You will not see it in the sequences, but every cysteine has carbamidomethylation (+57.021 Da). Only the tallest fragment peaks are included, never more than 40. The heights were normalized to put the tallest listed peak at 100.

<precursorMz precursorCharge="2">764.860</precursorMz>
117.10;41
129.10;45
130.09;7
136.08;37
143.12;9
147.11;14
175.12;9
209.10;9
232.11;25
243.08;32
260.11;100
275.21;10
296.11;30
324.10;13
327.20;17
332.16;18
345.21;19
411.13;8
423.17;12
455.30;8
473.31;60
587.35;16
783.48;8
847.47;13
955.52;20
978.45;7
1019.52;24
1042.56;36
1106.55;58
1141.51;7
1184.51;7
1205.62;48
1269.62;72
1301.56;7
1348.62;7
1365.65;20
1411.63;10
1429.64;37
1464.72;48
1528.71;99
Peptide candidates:
#1 VCYSGDM(+15.99)LNPTKK | confident, 99%
Molecular formula: C64H105N17O22S2
Calculated monoisotopic mass: 1527.7062 Da
Bonds covered: 9 of 12
Protein match: Pyruvate carboxylase (SMACR_05967, A0A8S8ZUM7)
Measured neutral mass: 1527.705 Da
Residues the ladder does not order: G5-D6, M7-L8, P10-T11
Fragment ions:
117.10;41 <n/a>
129.10;45 <y1-H2O>
130.09;7 <y1-NH3>
136.08;37 <Y immonium>
143.12;9 <n/a>
147.11;14 <y1>
175.12;9 <n/a>
209.10;9 <n/a>
232.11;25 <a2>
243.08;32 <n/a>
260.11;100 <b2>
275.21;10 <y2>
296.11;30 <internal CY-CO>
324.10;13 <internal CY>
327.20;17 <internal PTK>
332.16;18 <n/a>
345.21;19 <n/a>
411.13;8 <internal CYS>
423.17;12 <b3>
455.30;8 <y4-H2O>
473.31;60 <y4>
587.35;16 <y5>
783.48;8 <n/a>
847.47;13 <y7>
955.52;20 <y9-CH4SO>
978.45;7 <n/a>
1019.52;24 <y9>
1042.56;36 <y10-CH4SO>
1106.55;58 <y10>
1141.51;7 <n/a>
1184.51;7 <n/a>
1205.62;48 <y11-CH4SO>
1269.62;72 <y11>
1301.56;7 <n/a>
1348.62;7 <n/a>
1365.65;20 <y12-CH4SO>
1411.63;10 <y12-H2O>
1429.64;37 <y12>
1464.72;48 <n/a>
1528.71;99 <n/a>

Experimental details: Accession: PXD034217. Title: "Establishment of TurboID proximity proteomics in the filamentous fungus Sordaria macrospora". The sample was sourced from Sordaria macrospora. Conditions of this sample: material: mycelium; medium: Sordaria Westergaard's medium with 50 nM biotin and 40 mg/L arginine; time: 4 days growth; treatment: biotin boost 10 µM, 30 min; extract: biotin affinity purification (Strep-Tactin). For digestion, trypsin was used. Instrument of acquisition: Q Exactive HF. Fragment m/z values are singly charged equivalents where a charge could be assigned, and as recorded otherwise.